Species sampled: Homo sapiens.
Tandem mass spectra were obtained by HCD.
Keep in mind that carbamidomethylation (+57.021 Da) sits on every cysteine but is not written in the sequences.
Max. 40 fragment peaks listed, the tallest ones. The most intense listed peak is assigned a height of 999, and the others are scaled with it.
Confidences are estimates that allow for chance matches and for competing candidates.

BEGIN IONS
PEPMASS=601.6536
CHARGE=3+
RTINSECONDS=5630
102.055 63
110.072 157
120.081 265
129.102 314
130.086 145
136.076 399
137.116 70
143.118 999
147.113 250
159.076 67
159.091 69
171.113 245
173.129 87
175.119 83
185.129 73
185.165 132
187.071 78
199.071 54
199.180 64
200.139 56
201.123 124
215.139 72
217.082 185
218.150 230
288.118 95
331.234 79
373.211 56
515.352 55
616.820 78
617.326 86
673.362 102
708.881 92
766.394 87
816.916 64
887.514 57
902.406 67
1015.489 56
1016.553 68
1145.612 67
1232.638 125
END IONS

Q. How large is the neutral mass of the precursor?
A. Multiplying (m/z − 1.00728) by 3 gives a neutral mass of 1801.939 Da.

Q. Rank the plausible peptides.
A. GITN[+0.9840]ALSEEDKEALIAK, almost certain

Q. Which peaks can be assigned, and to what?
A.
102.055  imm E
129.102  y1-H2O
130.086  y1-NH3
143.118  a2
147.113  y1
159.076  int. N[+0.9840]A-CO
171.113  b2
185.129  int. AL
187.071  int. N[+0.9840]A
199.071  int. TN[+0.9840]-H2O
200.139  y2-H2O
201.123  y2-NH3
215.139  int. IT
217.082  int. TN[+0.9840]
218.150  y2
288.118  int. TN[+0.9840]A
331.234  y3
515.352  y5
616.820  y11^2
617.326  y11^2 13C
673.362  y12^2
708.881  y13^2
766.394  y14^2
816.916  y15^2
887.514  y8
1016.553  y9
1145.612  y10
1232.638  y11

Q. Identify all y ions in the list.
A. y1, y2, y3, y5, y8, y9, y10, y11, y12, y13, y14 and y15.